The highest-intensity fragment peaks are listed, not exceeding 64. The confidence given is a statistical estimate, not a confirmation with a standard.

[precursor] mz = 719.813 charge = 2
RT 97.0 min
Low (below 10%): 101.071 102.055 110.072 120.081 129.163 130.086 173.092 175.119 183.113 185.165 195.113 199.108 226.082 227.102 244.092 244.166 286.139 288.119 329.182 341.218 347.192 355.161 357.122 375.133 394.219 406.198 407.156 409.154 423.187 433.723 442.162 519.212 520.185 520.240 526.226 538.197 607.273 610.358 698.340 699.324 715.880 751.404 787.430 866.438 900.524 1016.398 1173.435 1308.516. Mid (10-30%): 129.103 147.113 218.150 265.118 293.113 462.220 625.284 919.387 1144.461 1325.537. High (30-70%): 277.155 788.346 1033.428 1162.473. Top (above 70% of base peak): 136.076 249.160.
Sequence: IYENMYYDEAK
ID confidence: confident, 99%
Modifications: none; Elemental formula: C65H91N13O22S; Calculated mass: 1437.6122 Da; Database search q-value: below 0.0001; Protein match: SD10334p (unc-45, Q960B1); Protein positions: 368-378; Protein's organism: Drosophila melanogaster; Stretches of unproven order: none
Assignments: 147.113: y1; 218.150: y2; 347.192: y3; 462.220: y4; 625.284: y5; 788.346: y6; 919.387: y7; 1033.428: y8; 1162.473: y9; 1325.537: y10; 277.155: b2; 406.198: b3; 520.240: b4; 129.103: y1-H2O; 130.086: y1-NH3; 329.182: y3-H2O; 607.273: y5-H2O; 1016.398: y8-NH3; 1144.461: y9-H2O; 1308.516: y10-NH3; 249.160: a2; 226.082: internal-EN-H2O; 244.092: internal-EN; 265.118: internal-YE-CO; 293.113: internal-YE; 357.122: internal-ENM-H2O; 375.133: internal-ENM; 407.156: internal-YEN; 409.154: internal-NMY; 442.162: internal-YYD; 538.197: internal-YENM; 102.055: Imm-E; 136.076: Imm-Y

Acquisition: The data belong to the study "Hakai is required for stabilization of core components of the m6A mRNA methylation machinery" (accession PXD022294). Source species: Drosophila melanogaster. The sample: strain: S2R+; material: cells; genotype: control knockdown (lacZ dsRNA). Digestion enzyme: trypsin. For these measurements the instrument was Q Exactive Plus and fragmentation was done by HCD.